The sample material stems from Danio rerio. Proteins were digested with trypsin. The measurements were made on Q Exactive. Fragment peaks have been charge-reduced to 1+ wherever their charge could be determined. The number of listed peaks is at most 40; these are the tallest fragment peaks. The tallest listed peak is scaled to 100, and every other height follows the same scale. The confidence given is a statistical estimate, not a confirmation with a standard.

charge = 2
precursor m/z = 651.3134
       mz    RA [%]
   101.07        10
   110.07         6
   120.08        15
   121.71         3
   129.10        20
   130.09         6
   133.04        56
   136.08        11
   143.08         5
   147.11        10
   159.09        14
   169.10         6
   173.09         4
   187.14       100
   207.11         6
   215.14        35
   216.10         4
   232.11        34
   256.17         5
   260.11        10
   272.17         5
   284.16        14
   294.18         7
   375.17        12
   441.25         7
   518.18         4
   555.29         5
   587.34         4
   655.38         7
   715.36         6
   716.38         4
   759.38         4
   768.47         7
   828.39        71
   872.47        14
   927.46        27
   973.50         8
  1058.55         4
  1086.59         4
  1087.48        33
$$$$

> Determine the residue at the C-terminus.
It is lysine (K).

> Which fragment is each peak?
  147.11 y1+
  294.18 y2+
  441.25 y3+
  555.29 y4+
  828.39 y7+
  927.46 y8+
  1087.48 y9+
  215.14 b2+
  375.17 b3+
  129.10 y1-H2O+
  130.09 y1-NH3+
  187.14 a2+
  232.11 internal C(cam)V-CO
  260.11 internal C(cam)V
  120.08 F immonium
  133.04 C(cam) immonium

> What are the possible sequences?
TLC(cam)VGSENFFK, 99%

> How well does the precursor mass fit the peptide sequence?
m/z calculated: 651.3134. Resulting error: +0.1 ppm.

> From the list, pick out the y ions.
y1, y2, y3, y4, y7, y8 and y9.

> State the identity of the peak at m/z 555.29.
The identity of the m/z 555.29 peak is y4+: the last 4 residues (NFFK), charge 1+.